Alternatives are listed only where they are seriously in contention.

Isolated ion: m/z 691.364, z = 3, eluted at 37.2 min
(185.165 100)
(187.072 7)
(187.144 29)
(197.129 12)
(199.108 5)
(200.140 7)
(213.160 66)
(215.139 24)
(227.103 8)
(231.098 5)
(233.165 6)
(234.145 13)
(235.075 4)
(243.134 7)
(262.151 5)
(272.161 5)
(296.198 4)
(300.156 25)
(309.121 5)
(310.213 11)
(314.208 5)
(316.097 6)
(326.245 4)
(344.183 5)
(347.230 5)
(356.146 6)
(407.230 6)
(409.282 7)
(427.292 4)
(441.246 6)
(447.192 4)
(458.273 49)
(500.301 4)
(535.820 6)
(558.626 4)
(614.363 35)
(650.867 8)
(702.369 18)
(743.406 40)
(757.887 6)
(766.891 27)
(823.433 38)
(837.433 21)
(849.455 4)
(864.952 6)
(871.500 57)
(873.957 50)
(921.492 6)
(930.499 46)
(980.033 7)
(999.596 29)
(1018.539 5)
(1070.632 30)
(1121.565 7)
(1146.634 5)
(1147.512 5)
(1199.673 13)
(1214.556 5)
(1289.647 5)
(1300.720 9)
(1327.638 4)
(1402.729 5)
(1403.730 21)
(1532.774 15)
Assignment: ADLVPEETAKEAQTEIISK
Estimated probability: 90%
Competing matches: n/a
Backbone bonds with an ion: 7 of 18
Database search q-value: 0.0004
Source protein: GTPase Era (era, Q8KFN3)
Residues: 131-149
Taxon: Chlorobaculum tepidum
Precursor neutral mass: 2071.070 Da
Interpreted peaks: 300.16 (b3), 837.43 (y15^2+), 1199.67 (y11-18), 234.15 (y2), 1300.72 (y12-18), 187.07 (b2), 347.23 (y3), 1146.63 (y10), 272.16 (a3), 1018.54 (y9)

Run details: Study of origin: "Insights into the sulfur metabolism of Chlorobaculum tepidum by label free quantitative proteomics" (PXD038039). The sample analysed here came from Chlorobaculum tepidum TLS. The sample: material: extracellular sulfur globules; time: 40 hours post incubation. enzyme=trypsin. Fragmentation by HCD.